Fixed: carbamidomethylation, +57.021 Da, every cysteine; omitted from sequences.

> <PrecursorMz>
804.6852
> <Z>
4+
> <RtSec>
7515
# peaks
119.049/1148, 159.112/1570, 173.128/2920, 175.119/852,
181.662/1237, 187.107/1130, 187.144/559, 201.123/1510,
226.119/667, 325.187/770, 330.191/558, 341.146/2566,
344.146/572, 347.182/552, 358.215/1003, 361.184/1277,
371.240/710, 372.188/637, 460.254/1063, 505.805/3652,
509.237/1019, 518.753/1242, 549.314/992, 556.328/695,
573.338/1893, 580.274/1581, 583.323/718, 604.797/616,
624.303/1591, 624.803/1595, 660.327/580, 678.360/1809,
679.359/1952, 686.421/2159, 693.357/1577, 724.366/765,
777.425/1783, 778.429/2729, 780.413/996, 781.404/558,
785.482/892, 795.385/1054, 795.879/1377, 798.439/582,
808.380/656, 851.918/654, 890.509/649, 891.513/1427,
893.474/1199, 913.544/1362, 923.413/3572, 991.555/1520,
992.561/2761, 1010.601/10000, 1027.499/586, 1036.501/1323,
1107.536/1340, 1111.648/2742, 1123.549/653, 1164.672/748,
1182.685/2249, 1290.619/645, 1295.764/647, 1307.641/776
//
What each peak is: 1010.601 is y10, 505.805 is y10 2+, 173.128 is a2, 1111.648 is y11, 341.146 is PGGE internal, 1182.685 is y12, 686.421 is y6, 573.338 is y5, 201.123 is b2, 913.544 is y9, 361.184 is y3, 893.474 is b10, 460.254 is y4, 509.237 is PGGEPA internal, 785.482 is y7, 175.119 is y1, 1307.641 is b14, 325.187 is PGAV internal, 1164.672 is y12-H2O, 583.323 is y12-NH3 2+, 556.328 is y11 2+, 226.119 is PGA internal, 1295.764 is y13, 344.146 is LDD internal
Peptide matches: {"TVPGGEPAALDDLATGAVGDLLATPGAVIIVGER": "high"}
Mods: none | Calculated mass: 3214.7085 Da | Intensity explained: 47% | Source protein: NADH-quinone oxidoreductase subunit G (nuoG, P9WIV9) | Precursor neutral mass: 3214.712 Da
Likely also present: SVGQPFLYPDNSLTLVENFLR [z=3] - 187.107 is b2, 372.188 is b4, 549.314 is y4, 678.360 is y5, 777.425 is y6, 890.509 is y7, 991.555 is y8

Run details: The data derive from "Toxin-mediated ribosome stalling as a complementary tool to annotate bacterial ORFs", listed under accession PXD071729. This sample is of Mycobacterium tuberculosis H37Rv origin. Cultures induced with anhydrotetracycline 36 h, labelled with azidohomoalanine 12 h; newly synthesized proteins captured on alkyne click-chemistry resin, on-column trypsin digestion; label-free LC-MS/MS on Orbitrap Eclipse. Proteins were digested with trypsin. Instrument | Orbitrap Eclipse.